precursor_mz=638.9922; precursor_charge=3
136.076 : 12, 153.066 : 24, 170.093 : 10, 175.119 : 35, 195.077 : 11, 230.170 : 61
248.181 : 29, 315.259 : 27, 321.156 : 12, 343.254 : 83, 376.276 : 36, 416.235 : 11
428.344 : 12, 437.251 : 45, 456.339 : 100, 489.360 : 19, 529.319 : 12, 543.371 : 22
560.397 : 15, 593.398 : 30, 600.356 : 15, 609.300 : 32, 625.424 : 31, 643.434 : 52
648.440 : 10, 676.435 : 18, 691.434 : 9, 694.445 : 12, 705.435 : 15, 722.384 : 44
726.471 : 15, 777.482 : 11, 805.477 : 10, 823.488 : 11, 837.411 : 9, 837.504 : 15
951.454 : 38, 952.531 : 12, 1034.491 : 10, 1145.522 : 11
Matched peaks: nothing assigned
Putative peptide: unknown
Measured neutral mass: 1913.955 Da

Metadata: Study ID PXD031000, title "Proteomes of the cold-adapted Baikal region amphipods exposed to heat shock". Experimental condition: organism: Eulimnogammarus cyaneus; material: whole body; mixed conditions: heat shock (24.6 °C, 24 h), control 6 °C before and after exposition, pooled reference. Protease: trypsin. Spectra were acquired on Q Exactive. Note that fragments of known charge are reported as if singly charged.